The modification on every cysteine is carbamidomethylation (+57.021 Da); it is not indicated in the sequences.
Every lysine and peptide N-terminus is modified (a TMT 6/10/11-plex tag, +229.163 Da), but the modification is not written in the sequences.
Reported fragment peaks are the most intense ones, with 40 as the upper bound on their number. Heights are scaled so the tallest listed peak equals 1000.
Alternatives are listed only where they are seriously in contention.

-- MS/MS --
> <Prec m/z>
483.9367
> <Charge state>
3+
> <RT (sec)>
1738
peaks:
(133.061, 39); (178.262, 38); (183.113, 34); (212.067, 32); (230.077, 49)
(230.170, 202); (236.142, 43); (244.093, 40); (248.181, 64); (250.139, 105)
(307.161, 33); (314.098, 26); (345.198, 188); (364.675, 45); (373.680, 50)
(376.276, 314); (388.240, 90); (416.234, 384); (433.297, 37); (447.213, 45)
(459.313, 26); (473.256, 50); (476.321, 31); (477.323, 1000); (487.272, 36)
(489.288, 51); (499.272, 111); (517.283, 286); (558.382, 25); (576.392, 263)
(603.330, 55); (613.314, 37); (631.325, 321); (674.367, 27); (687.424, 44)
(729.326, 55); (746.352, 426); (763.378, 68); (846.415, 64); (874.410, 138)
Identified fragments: 376.28 y1 +K; 477.32 y2 +T; 576.39 y3 +V; 345.20 b1 +D; 416.23 b2 +A; 517.28 b3 +T; 631.33 b4 +N; 746.35 b5 +D; 874.41 b6 +Q; 459.31 y2-H2O; 558.38 y3-H2O; 687.42 y4-NH3; 499.27 b3-H2O; 613.31 b4-H2O; 729.33 b5-NH3; 388.24 a2; 489.29 a3; 603.33 a4; 846.42 a6; 230.08 int(ND); 244.09 int(DQ); 230.17 whole tag
Candidate sequences: {"DATNDQVTK": "almost certain"}
Modified residues: only the fixed ones; Chemical formula: C55[13C]8H106N14[15N]2O22; Monoisotopic mass: 1448.7877 Da; Backbone bonds with an ion: 8 of 8; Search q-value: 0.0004; Order taken from the database: none

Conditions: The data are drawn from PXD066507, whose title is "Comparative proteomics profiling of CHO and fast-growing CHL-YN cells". The sample was taken from Cricetulus griseus. Conditions of this sample: tmt channels: CHO-K1-IgG cells, CHL-YN-IgG cells, lung tissue (triplicates); fraction: 23. Enzyme: trypsin. Spectra were acquired by HCD fragmentation; the instrument was Orbitrap Fusion Lumos.